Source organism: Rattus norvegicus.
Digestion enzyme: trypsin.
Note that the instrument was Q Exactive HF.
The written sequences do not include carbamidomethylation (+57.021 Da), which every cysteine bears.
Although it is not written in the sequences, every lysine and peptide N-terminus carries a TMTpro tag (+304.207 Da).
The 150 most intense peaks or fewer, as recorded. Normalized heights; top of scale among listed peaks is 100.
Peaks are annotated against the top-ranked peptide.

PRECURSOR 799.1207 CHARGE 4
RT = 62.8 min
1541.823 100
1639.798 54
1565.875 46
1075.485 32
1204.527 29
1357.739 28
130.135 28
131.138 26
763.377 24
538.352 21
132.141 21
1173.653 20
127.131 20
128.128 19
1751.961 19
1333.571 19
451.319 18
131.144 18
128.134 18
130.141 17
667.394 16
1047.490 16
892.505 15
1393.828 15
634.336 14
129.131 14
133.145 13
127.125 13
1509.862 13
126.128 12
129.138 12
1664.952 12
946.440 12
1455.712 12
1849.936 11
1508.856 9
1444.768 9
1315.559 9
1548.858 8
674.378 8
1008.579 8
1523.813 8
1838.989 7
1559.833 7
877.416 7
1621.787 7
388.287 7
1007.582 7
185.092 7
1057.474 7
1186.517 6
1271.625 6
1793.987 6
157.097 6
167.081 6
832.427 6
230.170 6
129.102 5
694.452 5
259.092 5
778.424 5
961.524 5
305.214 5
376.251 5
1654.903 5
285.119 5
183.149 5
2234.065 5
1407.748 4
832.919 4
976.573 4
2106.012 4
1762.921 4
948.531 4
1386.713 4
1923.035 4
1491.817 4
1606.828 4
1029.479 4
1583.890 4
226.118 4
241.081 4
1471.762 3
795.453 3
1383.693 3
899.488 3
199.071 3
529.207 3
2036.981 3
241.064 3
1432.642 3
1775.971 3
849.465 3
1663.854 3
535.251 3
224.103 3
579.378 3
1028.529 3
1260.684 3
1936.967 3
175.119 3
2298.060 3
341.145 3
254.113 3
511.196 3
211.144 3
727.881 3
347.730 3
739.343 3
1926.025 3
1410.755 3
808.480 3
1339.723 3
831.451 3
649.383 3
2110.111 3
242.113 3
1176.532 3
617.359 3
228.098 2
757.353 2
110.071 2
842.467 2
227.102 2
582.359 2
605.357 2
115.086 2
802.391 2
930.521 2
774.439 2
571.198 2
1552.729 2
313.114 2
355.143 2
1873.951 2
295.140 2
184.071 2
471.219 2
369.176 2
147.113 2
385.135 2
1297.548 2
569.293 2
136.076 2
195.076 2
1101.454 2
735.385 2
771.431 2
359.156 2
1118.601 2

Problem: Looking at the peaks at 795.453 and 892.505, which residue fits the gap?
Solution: They sit 97.052 apart, and that matches proline (P) (residue mass 97.053).

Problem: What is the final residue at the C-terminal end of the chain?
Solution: Lysine, K.

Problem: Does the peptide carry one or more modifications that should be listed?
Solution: Yes. Reportable: phosphorylation on S7 and phosphorylation on S15.

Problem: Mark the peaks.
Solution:
451.319,y1
538.352,y2
667.394,y3
795.453,y4
892.505,y5
1491.817,y7
1606.828,y8
1663.854,y9
832.427,y9++
1762.921,y10
376.251,b1
634.336,b3
763.377,b4
877.416,b6
649.383,y3-H2O
778.424,y4-NH3
961.524,y6-H3PO4
1393.828,y7-H3PO4
1508.856,y8-H3PO4
1565.875,y9-H3PO4
1664.952,y10-H3PO4
1793.987,y11-H3PO4
1873.951,y11-H2O
1923.035,y12-H3PO4
802.391,b5-H2O
946.440,b7-H3PO4
1075.485,b8-H3PO4
1204.527,b9-H3PO4
1333.571,b10-H3PO4
1432.642,b11-H3PO4
2036.981,b14-H3PO4
735.385,a4
605.357,int. GDK
305.214,whole tag
126.128,reporter
127.125,reporter
127.131,reporter
128.128,reporter
128.134,reporter
129.131,reporter
129.138,reporter
130.135,reporter
130.141,reporter
131.138,reporter
131.144,reporter
132.141,reporter
133.145,reporter
1509.862,y8-H3PO4 13C

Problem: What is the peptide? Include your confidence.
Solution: AEEEGGS[Phospho]EEEVGDKS[Phospho]PQESK (near certain)